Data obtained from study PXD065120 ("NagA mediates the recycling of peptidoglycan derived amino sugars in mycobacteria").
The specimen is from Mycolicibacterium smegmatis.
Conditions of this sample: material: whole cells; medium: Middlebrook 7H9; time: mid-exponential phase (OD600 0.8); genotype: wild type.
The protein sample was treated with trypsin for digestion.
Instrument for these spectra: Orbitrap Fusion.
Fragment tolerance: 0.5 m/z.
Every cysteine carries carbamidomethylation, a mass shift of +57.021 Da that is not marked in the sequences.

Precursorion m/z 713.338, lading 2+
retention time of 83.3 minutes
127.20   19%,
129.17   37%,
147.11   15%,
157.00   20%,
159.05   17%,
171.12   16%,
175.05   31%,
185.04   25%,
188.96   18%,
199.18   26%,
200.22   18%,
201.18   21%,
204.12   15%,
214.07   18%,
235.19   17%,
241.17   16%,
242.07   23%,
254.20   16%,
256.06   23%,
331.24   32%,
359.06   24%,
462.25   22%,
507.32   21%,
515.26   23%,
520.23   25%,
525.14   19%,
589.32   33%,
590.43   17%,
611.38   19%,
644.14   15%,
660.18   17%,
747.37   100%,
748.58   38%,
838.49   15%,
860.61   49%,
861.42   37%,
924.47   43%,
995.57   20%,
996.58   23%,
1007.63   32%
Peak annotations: 175.05 -> y1; 359.06 -> y3; 589.32 -> y5; 660.18 -> y6; 747.37 -> y7; 860.61 -> y8; 1007.63 -> y9; 188.96 -> b2; 157.00 -> y1-18; 171.12 -> b2-18; 590.43 -> y5 iso1
Candidates, best first:
1) MGDDFLSATEALR	near certain, 99%
Calculated monoisotopic mass: 1424.6606 Da
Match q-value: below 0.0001
Protein match: L-glutamate gamma-semialdehyde dehydrogenase (rocA, I7GET1)
Protein positions: 343-355
Taxon: Mycolicibacterium smegmatis
Order not fixed by the main ion series: M1-G2, T9-E10, A11-L12